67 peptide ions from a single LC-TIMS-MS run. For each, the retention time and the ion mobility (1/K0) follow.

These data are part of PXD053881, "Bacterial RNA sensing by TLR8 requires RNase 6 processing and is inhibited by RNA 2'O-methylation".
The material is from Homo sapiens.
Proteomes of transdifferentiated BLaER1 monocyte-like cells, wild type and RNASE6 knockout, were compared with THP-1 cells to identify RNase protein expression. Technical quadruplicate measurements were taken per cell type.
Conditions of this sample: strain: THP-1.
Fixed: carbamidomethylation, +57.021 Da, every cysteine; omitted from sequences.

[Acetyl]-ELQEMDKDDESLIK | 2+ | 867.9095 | 54.5 min | 1.100
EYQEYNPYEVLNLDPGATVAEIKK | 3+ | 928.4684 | 80.3 min | 1.002
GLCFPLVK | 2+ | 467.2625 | 63.6 min | 0.805
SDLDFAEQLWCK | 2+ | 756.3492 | 79.2 min | 1.004
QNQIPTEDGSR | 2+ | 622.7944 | 10.5 min | 0.900
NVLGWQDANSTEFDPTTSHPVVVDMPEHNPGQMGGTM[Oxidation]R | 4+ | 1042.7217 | 70.7 min | 0.970
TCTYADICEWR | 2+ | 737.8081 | 52.4 min | 0.989
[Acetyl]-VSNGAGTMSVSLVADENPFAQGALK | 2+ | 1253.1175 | 85.3 min | 1.340
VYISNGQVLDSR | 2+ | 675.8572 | 42.8 min | 0.982
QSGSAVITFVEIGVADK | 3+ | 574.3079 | 63.6 min | 0.816
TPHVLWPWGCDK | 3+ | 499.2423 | 64.0 min | 0.740
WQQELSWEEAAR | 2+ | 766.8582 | 55.7 min | 1.011
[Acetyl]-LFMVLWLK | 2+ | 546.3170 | 95.5 min | 0.884
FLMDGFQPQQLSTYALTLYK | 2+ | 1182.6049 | 90.5 min | 1.259
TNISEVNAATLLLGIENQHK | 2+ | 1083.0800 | 81.1 min | 1.334
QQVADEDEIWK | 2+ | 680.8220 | 39.7 min | 0.961
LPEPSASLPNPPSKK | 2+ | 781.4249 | 33.5 min | 1.029
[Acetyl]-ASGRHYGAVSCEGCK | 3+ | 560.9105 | 19.3 min | 0.834
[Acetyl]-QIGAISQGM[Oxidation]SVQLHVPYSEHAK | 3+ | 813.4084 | 85.1 min | 0.970
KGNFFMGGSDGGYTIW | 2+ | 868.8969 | 81.7 min | 1.095
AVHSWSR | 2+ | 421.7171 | 7.7 min | 0.782
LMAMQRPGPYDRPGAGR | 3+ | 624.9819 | 23.3 min | 0.843
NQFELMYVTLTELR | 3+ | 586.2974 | 90.2 min | 0.867
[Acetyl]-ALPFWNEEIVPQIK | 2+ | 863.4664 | 89.0 min | 1.075
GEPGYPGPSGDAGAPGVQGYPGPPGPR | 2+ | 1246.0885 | 52.6 min | 1.210
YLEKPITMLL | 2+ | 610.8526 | 76.8 min | 0.938
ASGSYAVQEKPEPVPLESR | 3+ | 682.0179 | 34.9 min | 0.884
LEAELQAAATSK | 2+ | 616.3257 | 27.5 min | 0.910
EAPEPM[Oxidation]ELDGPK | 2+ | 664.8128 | 22.2 min | 0.947
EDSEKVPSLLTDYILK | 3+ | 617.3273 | 79.0 min | 0.818
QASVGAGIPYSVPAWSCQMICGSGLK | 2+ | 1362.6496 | 84.0 min | 1.349
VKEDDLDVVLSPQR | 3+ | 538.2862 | 47.1 min | 0.803
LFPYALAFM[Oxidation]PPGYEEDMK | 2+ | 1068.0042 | 85.7 min | 1.222
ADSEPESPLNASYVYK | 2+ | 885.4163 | 51.7 min | 1.068
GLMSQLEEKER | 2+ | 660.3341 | 31.3 min | 0.976
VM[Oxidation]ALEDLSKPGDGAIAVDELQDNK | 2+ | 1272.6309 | 83.6 min | 1.329
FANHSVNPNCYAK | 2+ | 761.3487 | 15.4 min | 1.022
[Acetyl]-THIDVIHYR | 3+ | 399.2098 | 34.0 min | 0.745
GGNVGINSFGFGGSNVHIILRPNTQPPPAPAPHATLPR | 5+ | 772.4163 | 70.7 min | 1.047
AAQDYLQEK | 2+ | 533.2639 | 17.6 min | 0.860
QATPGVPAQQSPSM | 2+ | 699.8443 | 36.0 min | 0.975
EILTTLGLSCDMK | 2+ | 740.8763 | 69.5 min | 1.006
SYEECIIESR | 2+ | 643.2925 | 34.5 min | 0.954
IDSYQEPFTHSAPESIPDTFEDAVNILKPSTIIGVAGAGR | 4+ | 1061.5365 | 90.2 min | 1.019
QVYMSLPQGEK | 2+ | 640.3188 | 36.8 min | 0.942
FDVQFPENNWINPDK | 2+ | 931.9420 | 79.4 min | 1.117
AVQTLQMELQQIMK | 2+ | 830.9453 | 82.5 min | 1.093
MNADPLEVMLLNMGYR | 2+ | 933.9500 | 92.1 min | 1.132
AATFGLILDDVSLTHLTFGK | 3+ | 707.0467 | 89.5 min | 0.965
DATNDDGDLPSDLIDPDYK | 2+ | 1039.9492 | 71.9 min | 1.156
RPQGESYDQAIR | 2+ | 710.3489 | 11.0 min | 0.964
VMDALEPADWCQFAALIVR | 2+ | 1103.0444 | 94.0 min | 1.232
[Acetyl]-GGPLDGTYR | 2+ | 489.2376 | 22.5 min | 0.832
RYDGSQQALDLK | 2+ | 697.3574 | 19.8 min | 0.977
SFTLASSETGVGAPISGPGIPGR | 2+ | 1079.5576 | 70.7 min | 1.197
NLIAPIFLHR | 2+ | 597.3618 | 64.7 min | 0.949
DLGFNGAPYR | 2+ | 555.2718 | 45.3 min | 0.876
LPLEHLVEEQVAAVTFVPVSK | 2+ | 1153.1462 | 86.7 min | 1.292
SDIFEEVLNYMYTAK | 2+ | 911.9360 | 94.7 min | 1.114
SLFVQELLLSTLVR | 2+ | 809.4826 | 94.3 min | 1.079
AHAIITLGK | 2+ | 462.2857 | 19.7 min | 0.824
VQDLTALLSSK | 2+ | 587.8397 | 63.8 min | 0.934
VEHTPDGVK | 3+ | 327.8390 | 5.9 min | 0.691
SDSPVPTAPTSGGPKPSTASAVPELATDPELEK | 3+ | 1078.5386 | 63.1 min | 1.143
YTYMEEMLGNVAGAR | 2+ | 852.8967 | 76.3 min | 1.068
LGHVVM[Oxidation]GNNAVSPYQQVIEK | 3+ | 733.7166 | 42.7 min | 0.892
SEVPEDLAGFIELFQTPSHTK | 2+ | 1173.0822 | 89.8 min | 1.374